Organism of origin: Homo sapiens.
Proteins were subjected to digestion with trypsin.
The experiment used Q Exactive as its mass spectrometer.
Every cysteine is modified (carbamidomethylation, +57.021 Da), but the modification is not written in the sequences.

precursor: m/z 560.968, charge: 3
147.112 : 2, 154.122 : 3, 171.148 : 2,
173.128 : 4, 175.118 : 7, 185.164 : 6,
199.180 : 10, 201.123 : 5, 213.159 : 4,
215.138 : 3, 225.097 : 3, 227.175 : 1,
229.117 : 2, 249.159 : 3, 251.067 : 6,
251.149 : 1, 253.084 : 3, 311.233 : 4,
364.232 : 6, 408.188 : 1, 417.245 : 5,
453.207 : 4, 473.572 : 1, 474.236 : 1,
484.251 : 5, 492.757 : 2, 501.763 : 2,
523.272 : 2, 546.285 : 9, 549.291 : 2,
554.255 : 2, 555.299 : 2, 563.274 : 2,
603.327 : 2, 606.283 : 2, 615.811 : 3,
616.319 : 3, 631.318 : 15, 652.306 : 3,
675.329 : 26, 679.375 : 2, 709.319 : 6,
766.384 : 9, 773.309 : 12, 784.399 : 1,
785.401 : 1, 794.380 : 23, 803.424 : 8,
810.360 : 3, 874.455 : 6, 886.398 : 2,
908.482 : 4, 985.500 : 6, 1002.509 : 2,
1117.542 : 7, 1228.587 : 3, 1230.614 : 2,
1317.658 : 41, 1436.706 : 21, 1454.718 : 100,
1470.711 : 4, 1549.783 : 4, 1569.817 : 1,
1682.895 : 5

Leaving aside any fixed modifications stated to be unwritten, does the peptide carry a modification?
No.

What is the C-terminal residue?
Arginine (R).

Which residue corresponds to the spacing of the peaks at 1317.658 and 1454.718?
A difference of 137.060 is observed; it matches histidine (H), residue mass 137.059.

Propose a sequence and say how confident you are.
LLHSLDQAKEELER [almost certain, 99%]

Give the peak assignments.
1454.718 y_12, 1317.658 y_11, 675.329 y_5, 1436.706 y_12-18, 199.180 a_2, 546.285 y_4, 803.424 y_6, 175.118 y_1, 1117.542 y_9, 364.232 b_3, 874.455 y_7, 985.500 y_8-17, 201.123 internal-SL, 417.245 y_3, 173.128 internal-SL-28, 1549.783 y_13-18, 453.207 internal-HSLD, 225.097 internal-HS, 615.811 y_10^2, 492.757 y_8-18^2, 523.272 y_13^3, 1230.614 y_10, 1002.509 y_8, 555.299 p-17^3, 679.375 b_6, 229.117 internal-LD, 501.763 y_8^2, 251.149 internal-LH, 227.175 b_2, 785.401 y_6-18, 784.399 y_13^2